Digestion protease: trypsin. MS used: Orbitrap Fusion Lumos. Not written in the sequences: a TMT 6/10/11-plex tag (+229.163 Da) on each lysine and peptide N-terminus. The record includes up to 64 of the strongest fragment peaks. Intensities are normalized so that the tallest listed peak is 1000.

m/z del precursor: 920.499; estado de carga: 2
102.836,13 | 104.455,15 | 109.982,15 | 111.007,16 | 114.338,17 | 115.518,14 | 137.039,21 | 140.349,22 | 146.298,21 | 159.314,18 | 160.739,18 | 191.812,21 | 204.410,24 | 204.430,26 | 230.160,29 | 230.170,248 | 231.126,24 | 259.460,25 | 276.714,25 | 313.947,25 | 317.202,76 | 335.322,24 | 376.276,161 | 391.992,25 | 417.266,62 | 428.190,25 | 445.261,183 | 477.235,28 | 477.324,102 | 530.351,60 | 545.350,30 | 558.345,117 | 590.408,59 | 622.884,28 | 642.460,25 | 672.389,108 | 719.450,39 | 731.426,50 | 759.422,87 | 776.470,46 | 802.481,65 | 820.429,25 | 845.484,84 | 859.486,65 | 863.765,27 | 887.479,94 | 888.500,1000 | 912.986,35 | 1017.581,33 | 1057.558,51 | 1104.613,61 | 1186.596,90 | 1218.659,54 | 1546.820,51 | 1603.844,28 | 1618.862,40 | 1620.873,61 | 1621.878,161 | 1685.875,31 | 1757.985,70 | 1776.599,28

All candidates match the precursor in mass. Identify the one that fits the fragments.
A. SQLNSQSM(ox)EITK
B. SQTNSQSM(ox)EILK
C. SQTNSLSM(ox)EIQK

Answer: A

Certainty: 99%
Ions assigned: 230.170 whole tag, 317.202 b1, 376.276 y1, 417.266 a2, 445.261 b2, 477.324 y2, 530.351 a3, 558.345 b3, 590.408 y3, 672.389 b4, 719.450 y4, 731.426 a5, 759.422 b5, 859.486 a6, 887.479 b6, 888.500 prec-CH4SO^2, 1017.581 y7-CH4SO, 1104.613 y8-CH4SO, 1186.596 b9-CH4SO, 1218.659 y9-CH4SO